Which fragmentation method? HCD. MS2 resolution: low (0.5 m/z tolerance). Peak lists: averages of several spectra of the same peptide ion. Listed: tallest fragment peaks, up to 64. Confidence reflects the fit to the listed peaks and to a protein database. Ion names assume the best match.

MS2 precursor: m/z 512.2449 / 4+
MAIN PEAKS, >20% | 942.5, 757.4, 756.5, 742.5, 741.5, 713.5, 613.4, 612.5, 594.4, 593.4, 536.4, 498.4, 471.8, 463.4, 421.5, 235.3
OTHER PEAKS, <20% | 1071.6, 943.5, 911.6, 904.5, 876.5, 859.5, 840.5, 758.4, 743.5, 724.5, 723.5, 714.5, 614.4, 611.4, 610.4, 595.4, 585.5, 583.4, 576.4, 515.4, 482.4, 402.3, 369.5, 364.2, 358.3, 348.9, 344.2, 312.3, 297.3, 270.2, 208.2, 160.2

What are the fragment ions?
[(312.3, "y2"), (593.4, "y5"), (297.3, "y5(2+)"), (756.5, "y6"), (942.5, "y7"), (471.8, "y7(2+)"), (1071.6, "y8"), (270.2, "b2"), (498.4, "b4"), (612.5, "b5"), (741.5, "b6"), (904.5, "b7"), (576.4, "y5-NH3"), (723.5, "b6-H2O"), (724.5, "b6-NH3"), (713.5, "a6"), (876.5, "a7"), (536.4, "y4 or y8(2+)"), (613.4, "b5 13C"), (742.5, "b6 13C"), (757.4, "y6 13C"), (943.5, "y7 13C")]

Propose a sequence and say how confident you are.
  LRDINEYAEWYGHSHR	0.99